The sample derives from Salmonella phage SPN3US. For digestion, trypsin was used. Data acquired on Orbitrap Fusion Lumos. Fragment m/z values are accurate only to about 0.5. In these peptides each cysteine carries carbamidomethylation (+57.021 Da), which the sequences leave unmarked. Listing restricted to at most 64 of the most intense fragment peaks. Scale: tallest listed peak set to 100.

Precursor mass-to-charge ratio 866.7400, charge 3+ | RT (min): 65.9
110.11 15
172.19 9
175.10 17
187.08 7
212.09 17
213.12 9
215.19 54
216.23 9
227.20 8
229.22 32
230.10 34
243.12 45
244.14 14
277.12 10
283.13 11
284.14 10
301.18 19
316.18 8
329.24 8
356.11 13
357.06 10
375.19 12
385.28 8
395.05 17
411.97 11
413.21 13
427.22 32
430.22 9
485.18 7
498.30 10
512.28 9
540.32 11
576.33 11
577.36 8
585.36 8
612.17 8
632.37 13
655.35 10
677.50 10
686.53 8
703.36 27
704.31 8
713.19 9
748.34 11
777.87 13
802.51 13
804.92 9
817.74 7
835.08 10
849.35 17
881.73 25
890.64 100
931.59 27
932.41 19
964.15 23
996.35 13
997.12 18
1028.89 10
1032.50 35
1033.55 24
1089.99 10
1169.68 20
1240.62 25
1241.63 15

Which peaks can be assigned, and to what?
175.10 → y1
375.19 → y3
632.37 → y5
703.36 → y6
802.51 → y7
931.59 → y8
1032.50 → y9
1169.68 → y10
585.36 → y10++
1240.62 → y11
677.50 → y12++
713.19 → y13++
777.87 → y14++
890.64 → y16++
964.15 → y17++
748.34 → y20+++
243.12 → b2
215.19 → a2
329.24 → a3
110.11 → immonium H
704.31 → y6 isotope
932.41 → y8 isotope
1033.55 → y9 isotope
1241.63 → y11 isotope

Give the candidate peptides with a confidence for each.
IENGEEM[+15.9949]PEEAIAHTEVAQESIR
Probability: 99%

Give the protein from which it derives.
Uncharacterized protein (SPN3US_0053, G5DEE6), residues 76 to 98.

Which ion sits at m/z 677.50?
m/z 677.50: y12++, the last 12 residues (IAHTEVAQESIR), charge 2+.

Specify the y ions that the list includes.
y1, y3, y5, y6, y7, y8, y9, y10, y11, y12, y13, y14, y16, y17 and y20.